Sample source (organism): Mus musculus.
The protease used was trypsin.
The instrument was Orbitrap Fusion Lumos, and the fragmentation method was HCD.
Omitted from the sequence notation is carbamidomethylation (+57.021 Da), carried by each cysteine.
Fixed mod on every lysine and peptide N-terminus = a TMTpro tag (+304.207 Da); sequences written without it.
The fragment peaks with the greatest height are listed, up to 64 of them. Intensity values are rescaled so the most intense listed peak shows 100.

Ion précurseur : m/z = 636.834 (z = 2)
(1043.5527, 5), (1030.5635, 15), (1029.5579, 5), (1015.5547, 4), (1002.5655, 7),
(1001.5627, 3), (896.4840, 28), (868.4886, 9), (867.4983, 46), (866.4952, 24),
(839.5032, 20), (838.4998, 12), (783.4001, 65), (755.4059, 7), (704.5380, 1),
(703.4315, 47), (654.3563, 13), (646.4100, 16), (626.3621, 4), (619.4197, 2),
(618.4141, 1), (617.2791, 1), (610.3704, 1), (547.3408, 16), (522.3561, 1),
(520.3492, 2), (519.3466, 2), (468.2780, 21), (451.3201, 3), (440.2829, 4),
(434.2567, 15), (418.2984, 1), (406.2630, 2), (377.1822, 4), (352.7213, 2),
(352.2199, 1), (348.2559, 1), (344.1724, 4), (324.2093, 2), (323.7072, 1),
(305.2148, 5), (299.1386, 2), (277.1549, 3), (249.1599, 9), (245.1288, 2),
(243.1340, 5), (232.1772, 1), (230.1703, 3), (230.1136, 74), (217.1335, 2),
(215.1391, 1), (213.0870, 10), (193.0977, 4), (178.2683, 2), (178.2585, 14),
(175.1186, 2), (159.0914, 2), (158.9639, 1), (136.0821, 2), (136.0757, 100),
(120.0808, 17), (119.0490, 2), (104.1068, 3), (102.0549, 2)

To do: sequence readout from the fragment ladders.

The precursor has m/z 636.834 and charge 2+, which gives a neutral mass of 1271.653 Da.

For the b series, read from the N-terminus and start from a proton (1.007):
b1 468.2780: +467.2707 = Y with the terminal +304.21
b2 654.3563: +186.0783 = W
b3 783.4001: +129.0438 = E
b4 896.4840: +113.0839 = L/I
b5 1043.5527: +147.0687 = F
Going from the last b ion to the whole peptide (MH+ minus water): 211.10 = a gap that could be N + P

These singly charged ions give only part of the sequence: YWELF[211.10 Da]. Each L may be isoleucine.

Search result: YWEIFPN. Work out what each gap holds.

PN accounts for the 211.10 gap (calc. 211.096).
Its calculated mass is 1271.651 Da, and the precursor gives 1271.653.

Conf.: good, 85%
Interpreted peaks:
- imm(Y), 136.0757
- y2, 230.1136
- b3, 783.4001
- b4, 896.4840
- b1, 468.2780
- imm(F), 120.0808
- b2, 654.3563
- y2-NH3, 213.0870
- a4, 868.4886
- a3, 755.4059
- internal EI, 243.1340
- b5, 1043.5527
- tag ion, 305.2148
- a1, 440.2829
- y3, 377.1822
- a2, 626.3621
- a5, 1015.5547
- imm(E), 102.0549
- imm(W), 159.0914
- internal FP, 245.1288
- internal FP-CO, 217.1335
- internal EI-CO, 215.1391